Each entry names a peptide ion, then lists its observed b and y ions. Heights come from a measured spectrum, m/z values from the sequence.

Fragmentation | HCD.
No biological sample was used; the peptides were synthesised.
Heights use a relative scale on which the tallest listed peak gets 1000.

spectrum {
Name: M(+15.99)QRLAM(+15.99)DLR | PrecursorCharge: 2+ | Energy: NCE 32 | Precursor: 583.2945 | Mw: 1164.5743
 m/z (Th) Abundance assignment
=============================
  175.119        70        y1
  288.203      1000        y2
  439.697        20    b7(2+)
  621.302        10        y5
  734.387        20        y6
  878.386       180        b7
}

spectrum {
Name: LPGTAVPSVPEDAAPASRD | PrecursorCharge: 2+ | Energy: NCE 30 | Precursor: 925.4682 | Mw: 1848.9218
 m/z (Th) Abundance assignment
=============================
  211.144        30        b2
  268.166        20        b3
  369.213        50        b4
  440.250       150        b5
  514.736        10   y10(2+)
  539.319       310        b6
  545.268        90        y5
  616.305        20        y6
  656.312        40   y13(2+)
  687.342       150        y7
  723.404        20        b8
  802.369        30        y8
  822.472        60        b9
  868.926        50   y18(2+)
  931.412        10        y9
 1028.464       340       y10
 1127.533        20       y11
 1214.565        40       y12
 1311.618      1000       y13
 1410.686        70       y14
 1481.723        40       y15
 1639.792        20       y17
}

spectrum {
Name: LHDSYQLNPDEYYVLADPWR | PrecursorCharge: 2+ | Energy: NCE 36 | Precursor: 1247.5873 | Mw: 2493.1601
 m/z (Th) Abundance assignment
=============================
  175.119       130        y1
  251.150       280        b2
  366.177       140        b3
  453.209        70        b4
  458.251      1000        y3
  573.278        10        y4
  616.273        60        b5
  644.315        20        y5
  744.331       110        b6
  757.399        30        y6
  856.468        20        y7
  857.415        40        b7
  971.458        30        b8
 1019.531        10        y8
 1182.594        30        y9
 1311.637        50       y10
 1523.717       100       y12
 1637.759        40       y13
 1750.844        20       y14
}

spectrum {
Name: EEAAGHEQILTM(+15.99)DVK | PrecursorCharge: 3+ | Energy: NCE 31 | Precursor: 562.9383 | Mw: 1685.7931
 m/z (Th) Abundance assignment
=============================
  147.113       330        y1
  246.181       410        y2
  259.092       230        b2
  305.149        30    y5(2+)
  361.208        80        y3
  361.691        60    y6(2+)
  508.244       220        y4
  609.291      1000        y5
  615.313       220   y10(2+)
  643.824       580   y11(2+)
  679.343       630   y12(2+)
  714.861       920   y13(2+)
  722.375       780        y6
  779.383       110   y14(2+)
  835.459       110        y7
  852.348        60        b8
  963.518       130        y8
  965.432        40        b9
 1092.561       170        y9
}

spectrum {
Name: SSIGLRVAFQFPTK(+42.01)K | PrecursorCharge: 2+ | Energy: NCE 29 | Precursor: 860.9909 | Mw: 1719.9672
 m/z (Th) Abundance assignment
=============================
  147.113       120        y1
  317.218       390        y2
  345.177        30        b4
  418.266        80        y3
  515.319       880        y4
  530.301        60   b10(2+)
  603.835        20   b11(2+)
  614.362        50        b6
  652.362        10   b12(2+)
  662.387       250        y5
  688.906        10   y11(2+)
  713.430        50        b7
  717.417        80   y12(2+)
  773.959        60   y13(2+)
  784.468       140        b8
  787.938        40   b14(2+)
  790.446        60        y6
  931.536       160        b9
  937.514       100        y7
 1008.551        60        y8
 1059.595       440       b10
 1107.620        50        y9
 1206.663      1000       b11
 1263.721        20       y10
 1376.805        60       y11
 1404.763       220       b13
 1433.826        30       y12
 1574.869       120       b14
}